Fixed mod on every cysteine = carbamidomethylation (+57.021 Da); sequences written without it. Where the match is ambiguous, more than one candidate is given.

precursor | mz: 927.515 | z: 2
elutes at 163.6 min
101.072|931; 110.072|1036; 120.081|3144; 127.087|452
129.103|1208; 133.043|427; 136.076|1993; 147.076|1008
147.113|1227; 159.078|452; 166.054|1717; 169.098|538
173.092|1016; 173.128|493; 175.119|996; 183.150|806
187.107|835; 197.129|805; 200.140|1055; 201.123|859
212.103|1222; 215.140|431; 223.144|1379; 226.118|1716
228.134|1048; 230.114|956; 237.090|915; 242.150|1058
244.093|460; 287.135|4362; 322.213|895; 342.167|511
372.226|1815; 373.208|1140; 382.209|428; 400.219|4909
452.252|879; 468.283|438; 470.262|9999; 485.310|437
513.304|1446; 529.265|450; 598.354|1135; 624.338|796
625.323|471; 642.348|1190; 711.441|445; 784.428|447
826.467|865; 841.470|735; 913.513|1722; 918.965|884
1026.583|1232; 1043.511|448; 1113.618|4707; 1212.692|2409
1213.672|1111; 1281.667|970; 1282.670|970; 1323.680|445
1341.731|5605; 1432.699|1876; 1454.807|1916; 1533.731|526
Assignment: TANLIEVSLSDLKPPEK
ID confidence: confident, 99%
Mods: none
Monoisotopic mass: 1853.0146 Da
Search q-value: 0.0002
From protein: Calmodulin regulated spectrin associated protein family member 2 (CAMSAP2, A0A8V0YD43)
Position in protein: 1121-1137
Organism: Gallus gallus
Annotated peaks: 129.103 = y1-H2O, 147.113 = y1, 169.098 = VS-H2O internal, 173.092 = b2, 173.128 = SL-CO internal, 187.107 = VS internal, 200.140 = NL-CO internal, 201.123 = SL internal, 228.134 = NL internal, 287.135 = b3, 372.226 = a4, 373.208 = y3, 382.209 = b4-H2O, 400.219 = b4, 452.252 = y4-H2O, 470.262 = y4, 485.310 = a5, 513.304 = b5, 598.354 = y5, 624.338 = b6-H2O, 625.323 = b6-NH3, 642.348 = b6, 711.441 = y6, 826.467 = y7, 841.470 = y15^2, 913.513 = y8, 1026.583 = y9, 1113.618 = y10, 1212.692 = y11, 1341.731 = y12, 1454.807 = y13

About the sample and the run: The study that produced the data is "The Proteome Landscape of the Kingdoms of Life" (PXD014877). Digest: trypsin. Recorded with HCD fragmentation (instrument: Q Exactive).